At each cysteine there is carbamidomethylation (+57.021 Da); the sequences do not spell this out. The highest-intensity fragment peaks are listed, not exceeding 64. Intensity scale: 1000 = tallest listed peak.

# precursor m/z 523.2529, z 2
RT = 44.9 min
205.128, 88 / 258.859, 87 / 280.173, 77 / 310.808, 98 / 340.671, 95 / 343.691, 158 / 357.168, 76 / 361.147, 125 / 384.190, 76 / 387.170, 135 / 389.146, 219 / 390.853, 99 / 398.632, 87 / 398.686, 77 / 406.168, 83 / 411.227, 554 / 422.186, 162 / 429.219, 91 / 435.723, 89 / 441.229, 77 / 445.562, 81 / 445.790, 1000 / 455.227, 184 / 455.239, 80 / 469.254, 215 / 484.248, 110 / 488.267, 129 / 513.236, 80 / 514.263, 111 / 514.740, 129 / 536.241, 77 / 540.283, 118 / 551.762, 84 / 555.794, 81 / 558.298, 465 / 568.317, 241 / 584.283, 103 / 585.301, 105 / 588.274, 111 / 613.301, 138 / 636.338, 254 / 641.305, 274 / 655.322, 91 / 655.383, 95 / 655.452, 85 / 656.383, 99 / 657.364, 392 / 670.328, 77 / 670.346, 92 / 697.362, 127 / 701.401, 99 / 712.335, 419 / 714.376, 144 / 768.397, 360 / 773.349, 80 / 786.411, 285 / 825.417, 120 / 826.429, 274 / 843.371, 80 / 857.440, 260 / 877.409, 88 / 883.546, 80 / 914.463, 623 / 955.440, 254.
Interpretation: MGAEVFHALA (near certain)
PTMs: none; Elemental formula: C47H72N12O13S; Monoisotopic mass: 1044.5063 Da; Intensity explained: 37%; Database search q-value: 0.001; Peptide ends: one end was not made by the enzyme; Stretches of unproven order: H7-A8, L9-A10
Assignments: 411.227 [y4]; 558.298 [y5]; 657.364 [y6]; 786.411 [y7]; 857.440 [y8]; 429.219 [y8^2]; 914.463 [y9]; 389.146 [b4]; 843.371 [b8]; 422.186 [b8^2]; 768.397 [y7-18]; 361.147 [a4]; 514.740 [precursor-17^2]; 469.254 [int(FHAL)]; 513.236 [int(EVFH)]

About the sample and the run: The protein sample was treated with trypsin for digestion.